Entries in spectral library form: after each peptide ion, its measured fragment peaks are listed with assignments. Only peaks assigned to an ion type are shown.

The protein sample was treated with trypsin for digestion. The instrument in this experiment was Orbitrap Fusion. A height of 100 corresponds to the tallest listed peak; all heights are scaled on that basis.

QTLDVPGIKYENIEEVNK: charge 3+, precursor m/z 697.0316
212.1020 8 b2-18
229.1173 8 int(LD)
230.1131 8 b2
244.1272 6 y2-17
261.1549 18 y2
268.1652 5 int(PGI)
326.1719 7 b3-17
360.2254 10 y3
396.2614 5 int(PGIK)
440.2122 10 b4-18
441.1977 44 b4-17
489.2686 7 y4
539.2812 17 b5-18
618.3065 10 y5
633.3216 7 y10^2+
691.0273 43 precursor-18^3+
693.3577 7 b7-18
718.3699 8 y12^2+
758.3895 9 y13-17^2+
766.9006 100 y13^2+
806.4404 9 b8-18
816.4323 15 y14^2+
845.4371 10 y7
873.9467 10 y15^2+
930.4883 16 y16^2+
974.4794 10 y8
981.0137 5 y17^2+
1137.5404 21 y9
1265.6328 6 y10
How sure: near certain

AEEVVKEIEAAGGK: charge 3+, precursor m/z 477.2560
129.1022 73 y1-18
130.0861 19 y1-17
147.1127 22 y1
173.0918 92 a2
201.0868 69 b2
201.1231 26 int(EV-28)
204.1346 10 y2
228.1704 12 int(VK)
229.1180 21 int(EV)
258.1453 7 int(KE)
261.1554 28 y3
330.1290 12 b3
332.1927 19 y4
403.2290 31 y5
429.1957 7 b4
451.7494 44 y9^2+
500.2684 7 int(KEIE)
501.2841 30 y10^2+
514.2618 9 b9^2+
532.2714 31 y6
550.8168 19 y11^2+
585.3116 8 b11^2+
606.3334 51 y12-18^2+
615.3397 100 y12^2+
645.3555 27 y7
670.8542 19 y13-18^2+
679.8582 25 y13^2+
774.3958 56 y8
785.4007 15 b7
902.4874 45 y9
1001.5536 16 y10
How sure: near certain

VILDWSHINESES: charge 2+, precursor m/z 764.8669
159.0917 5 Imm-W
185.1646 100 a2
213.1596 55 b2
217.0816 41 y2-18
304.1151 5 y3-18
322.1255 5 y3
326.2444 6 b3
441.2710 9 b4
502.2307 6 int(LDWS)
902.3842 8 y8
964.5192 11 b8
1078.5658 9 b9
1088.4678 8 y9
1203.4844 16 y10
1207.6072 11 b10
1276.6160 8 b11-18
1299.5579 7 y11-17
1316.5703 24 y11
How sure: near certain